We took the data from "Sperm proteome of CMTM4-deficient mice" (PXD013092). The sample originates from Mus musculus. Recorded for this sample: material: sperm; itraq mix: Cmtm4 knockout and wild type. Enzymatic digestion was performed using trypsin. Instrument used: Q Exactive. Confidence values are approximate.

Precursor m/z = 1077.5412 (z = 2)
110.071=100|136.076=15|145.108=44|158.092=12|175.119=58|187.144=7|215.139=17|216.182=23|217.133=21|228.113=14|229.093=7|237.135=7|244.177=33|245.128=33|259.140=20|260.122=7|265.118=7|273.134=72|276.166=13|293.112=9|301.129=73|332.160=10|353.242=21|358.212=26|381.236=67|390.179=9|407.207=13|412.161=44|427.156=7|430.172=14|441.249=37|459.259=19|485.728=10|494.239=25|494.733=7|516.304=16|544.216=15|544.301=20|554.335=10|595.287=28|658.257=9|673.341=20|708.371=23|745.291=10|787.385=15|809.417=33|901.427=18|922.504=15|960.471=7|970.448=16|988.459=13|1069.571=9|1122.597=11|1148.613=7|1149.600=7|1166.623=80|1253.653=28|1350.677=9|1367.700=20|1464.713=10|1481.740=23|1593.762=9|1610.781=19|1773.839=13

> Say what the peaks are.
110.071 -> immonium H; 1166.623 -> y_10; 301.129 -> int. HY; 273.134 -> int. HY-CO; 381.236 -> b_2; 175.119 -> y_1; 145.108 -> whole tag; 412.161 -> int. HYE-H2O; 244.177 -> b_1; 809.417 -> y_7; 245.128 -> int. PF; 595.287 -> y_5; 1253.653 -> y_11; 358.212 -> int. PFL; 494.239 -> y_4; 1481.740 -> y_13; 708.371 -> y_6; 216.182 -> a_1; 353.242 -> a_2; 217.133 -> int. PF-CO; 1367.700 -> y_12; 544.301 -> b_3; 673.341 -> b_4; 259.140 -> y_2-NH3; 459.259 -> int. PFLT; 1610.781 -> y_14; 901.427 -> b_6; 215.139 -> int. LT; 516.304 -> a_3; 970.448 -> b_7-H2O; 922.504 -> y_8; 544.216 -> int. HYEN; 136.076 -> immonium Y; 787.385 -> b_5; 430.172 -> int. HYE; 988.459 -> b_7; 407.207 -> y_3; 276.166 -> y_2; 1773.839 -> y_15; 158.092 -> y_1-NH3; 332.160 -> int. SPF; 1464.713 -> y_13-NH3; 293.112 -> int. YE; 390.179 -> y_3-NH3; 1350.677 -> y_12-NH3; 1593.762 -> y_14-NH3; 1069.571 -> y_9; 229.093 -> int. NN; 1149.600 -> y_10-NH3; 960.471 -> a_7; 187.144 -> int. LT-CO; 265.118 -> int. YE-CO; 1148.613 -> y_10-H2O

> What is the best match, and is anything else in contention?
[+144.1021]-VHYENNSPFLTITSMTR
Probability correct: 0.99